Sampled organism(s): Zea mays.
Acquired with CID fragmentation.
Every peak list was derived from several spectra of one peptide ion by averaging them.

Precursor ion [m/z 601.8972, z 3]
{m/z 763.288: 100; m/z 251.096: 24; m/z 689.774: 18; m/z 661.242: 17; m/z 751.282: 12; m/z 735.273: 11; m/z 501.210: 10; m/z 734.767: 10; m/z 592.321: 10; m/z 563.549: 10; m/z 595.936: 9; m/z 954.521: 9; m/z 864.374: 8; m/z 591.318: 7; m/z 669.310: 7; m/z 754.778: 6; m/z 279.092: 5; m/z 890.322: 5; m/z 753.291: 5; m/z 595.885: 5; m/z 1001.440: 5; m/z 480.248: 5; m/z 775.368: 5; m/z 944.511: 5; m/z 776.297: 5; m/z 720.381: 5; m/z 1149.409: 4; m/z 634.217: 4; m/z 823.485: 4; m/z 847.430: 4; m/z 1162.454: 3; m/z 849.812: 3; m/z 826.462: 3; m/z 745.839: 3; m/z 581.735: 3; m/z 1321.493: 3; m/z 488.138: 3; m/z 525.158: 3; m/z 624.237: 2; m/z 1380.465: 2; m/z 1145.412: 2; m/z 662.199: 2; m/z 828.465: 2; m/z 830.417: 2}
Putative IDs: {"DYGFC[Carbamidomethyl]C[Carbamidomethyl]HIDEEC[Carbamidomethyl]AK": "strong, 90%"}
Modified residues: carbamidomethylation on C5, carbamidomethylation on C6 and carbamidomethylation on C12
Molecular formula: C74H106N20O27S3
Share of listed intensity explained: 62%
Bonds covered: 7 of 13
Protein match: Organelle RRM domain-containing protein 1, chloroplastic (ORRM1, C0HFE5)
Residues: 242-255
Stretches of unproven order: D9-K14
Peak identities:
y(6)	751.282
y(7)	864.374
y(8)	1001.440
y(8)++	501.210
y(10)	1321.493
y(10)++	661.242
y(11)++	734.767
y(12)++	763.288
y(13)+++	563.549
b(2)	279.092
y(12)-NH3++	754.778
a(2)	251.096
parent-H2O+++	595.885
internal GFC[Carbamidomethyl]C[Carbamidomethyl]	525.158
y(11)++ isotope	735.273